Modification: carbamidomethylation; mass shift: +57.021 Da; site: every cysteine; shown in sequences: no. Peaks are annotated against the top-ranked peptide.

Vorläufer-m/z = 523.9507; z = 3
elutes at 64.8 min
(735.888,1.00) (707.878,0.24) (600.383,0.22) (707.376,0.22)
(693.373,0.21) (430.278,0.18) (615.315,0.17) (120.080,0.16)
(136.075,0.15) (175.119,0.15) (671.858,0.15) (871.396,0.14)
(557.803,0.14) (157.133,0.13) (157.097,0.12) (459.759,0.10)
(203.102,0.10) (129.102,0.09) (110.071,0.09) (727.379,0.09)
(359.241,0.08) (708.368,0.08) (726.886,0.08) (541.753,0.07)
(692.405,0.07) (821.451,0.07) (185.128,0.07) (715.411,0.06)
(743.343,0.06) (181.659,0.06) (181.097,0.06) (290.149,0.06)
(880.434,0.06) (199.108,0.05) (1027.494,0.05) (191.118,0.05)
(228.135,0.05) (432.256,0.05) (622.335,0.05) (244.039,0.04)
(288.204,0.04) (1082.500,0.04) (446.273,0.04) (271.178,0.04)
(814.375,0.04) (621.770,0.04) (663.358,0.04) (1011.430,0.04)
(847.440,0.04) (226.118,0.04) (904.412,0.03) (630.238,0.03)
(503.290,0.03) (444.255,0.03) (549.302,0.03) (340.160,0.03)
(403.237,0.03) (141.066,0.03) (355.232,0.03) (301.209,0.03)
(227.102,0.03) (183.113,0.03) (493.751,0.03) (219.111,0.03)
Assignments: 175.119 [y1 +R], 288.204 [y2 +L], 359.241 [y3 +A], 430.278 [y4 +A], 600.383 [y6 +GL], 715.411 [y7 +D], 557.803 [y10^2 +RNE], 615.315 [y11^2 +D], 671.858 [y12^2 +I], 707.376 [y13^2 +A], 735.888 [y14^2 +G], 157.097 [b2 +VG], 228.135 [b3 +A], 271.178 [y2-17], 726.886 [y14-18^2], 727.379 [y14-17^2], 129.102 [a2], 157.133 [internal AI-28], 185.128 [internal AI], 707.878 [y13^2 M+1]
Proposed peptides:
  VGAIDRNEDGLAALR (very strong, 99%)
Modified residues: none | Elemental formula: C65H112N22O23 | Monoisotopic mass: 1568.8271 Da | Mass error: +2.0 ppm | Explained intensity: 57% | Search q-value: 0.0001 | From protein: Probable short-chain type dehydrogenase/reductase (Rv1882c, O07749) | Location: 28-42 | Species: Mycobacterium tuberculosis | Observed mass: 1568.830 Da | Order not fixed by the main ion series: R6-E8, G10-L11

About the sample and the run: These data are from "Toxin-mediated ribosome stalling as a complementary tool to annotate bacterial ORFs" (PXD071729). The sample under study is from Mycobacterium tuberculosis H37Rv. Protein digestion was performed with trypsin. The data come from Orbitrap Eclipse.